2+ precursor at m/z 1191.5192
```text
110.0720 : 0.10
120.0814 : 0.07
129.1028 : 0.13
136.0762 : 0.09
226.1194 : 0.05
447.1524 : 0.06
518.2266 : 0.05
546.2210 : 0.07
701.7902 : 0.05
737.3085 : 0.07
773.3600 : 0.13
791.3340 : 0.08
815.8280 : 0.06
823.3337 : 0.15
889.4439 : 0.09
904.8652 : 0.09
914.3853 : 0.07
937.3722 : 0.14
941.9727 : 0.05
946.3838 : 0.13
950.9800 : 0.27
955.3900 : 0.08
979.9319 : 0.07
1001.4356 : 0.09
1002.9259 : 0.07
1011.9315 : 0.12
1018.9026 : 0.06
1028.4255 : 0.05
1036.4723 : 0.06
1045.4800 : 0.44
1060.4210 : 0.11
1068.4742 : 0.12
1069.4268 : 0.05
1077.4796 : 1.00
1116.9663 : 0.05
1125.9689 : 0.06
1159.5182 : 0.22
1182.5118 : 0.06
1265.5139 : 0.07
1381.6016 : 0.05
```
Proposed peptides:
1. (+42.01)-ADPRQEFDTM(+15.99)EDHAGDYTLL - 0.90
Formula: C101H148N26O39S
Monoisotopic mass: 2381.0118 Da
Precursor mass error: +5.1 ppm
Source protein: Microtubule-associated protein tau (Mapt, P10637)
Measured neutral mass: 2381.024 Da
Peak assignments: 889.4439 y(8), 1381.6016 y(12), 1077.4796 y(18)++, 1001.4356 b(8), 815.8280 b(13)++, 937.3722 b(16)++, 1018.9026 b(17)++, 1069.4268 b(18)++, 1125.9689 b(19)++, 1045.4800 y(18)-CH4SO++, 1068.4742 y(18)-H2O++, 1060.4210 b(18)-H2O++, 1116.9663 b(19)-H2O++, 1159.5182 precursor-CH4SO++, 1182.5118 precursor-H2O++, 773.3600 int. PRQEFD, 110.0720 imm(H), 120.0814 imm(F), 136.0762 imm(Y)

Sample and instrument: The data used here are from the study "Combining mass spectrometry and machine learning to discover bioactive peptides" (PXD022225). Sampled organism(s): Mus musculus. Recorded for this sample: material: brain; strain: C57BL/KS; genotype: Lepr db/+; health: lean control; time: age 15 weeks. Data were acquired on peptides that had not been treated with a protease. Fragmented by HCD.